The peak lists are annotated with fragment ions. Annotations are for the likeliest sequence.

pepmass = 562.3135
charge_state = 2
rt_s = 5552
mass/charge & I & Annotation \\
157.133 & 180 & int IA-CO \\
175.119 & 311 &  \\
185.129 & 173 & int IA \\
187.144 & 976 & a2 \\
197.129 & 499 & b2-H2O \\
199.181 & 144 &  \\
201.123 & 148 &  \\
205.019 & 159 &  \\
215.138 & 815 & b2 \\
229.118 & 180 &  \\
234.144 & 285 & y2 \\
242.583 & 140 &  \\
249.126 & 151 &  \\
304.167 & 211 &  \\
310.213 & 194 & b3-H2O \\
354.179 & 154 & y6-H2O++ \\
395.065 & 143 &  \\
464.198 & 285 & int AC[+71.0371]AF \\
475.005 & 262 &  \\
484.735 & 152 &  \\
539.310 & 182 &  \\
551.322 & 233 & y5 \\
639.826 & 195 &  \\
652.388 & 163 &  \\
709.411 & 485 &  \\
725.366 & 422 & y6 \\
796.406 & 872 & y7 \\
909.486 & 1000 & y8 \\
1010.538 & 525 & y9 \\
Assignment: ITIAC[+71.0371]AFVSK
Match confidence: medium, 75%
Precursor neutral mass: 1122.612 Da

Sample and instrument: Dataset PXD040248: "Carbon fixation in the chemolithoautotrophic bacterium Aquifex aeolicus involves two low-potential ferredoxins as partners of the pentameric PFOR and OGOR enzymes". Sample species: Aquifex aeolicus. Conditions of this sample: strain: VF5; material: cells; medium: SME mineral medium with H2/CO2 and thiosulfate; time: late exponential phase; extract: soluble fraction. The peptides result from digestion with trypsin. Fragment spectra were generated by HCD and measured on Q Exactive.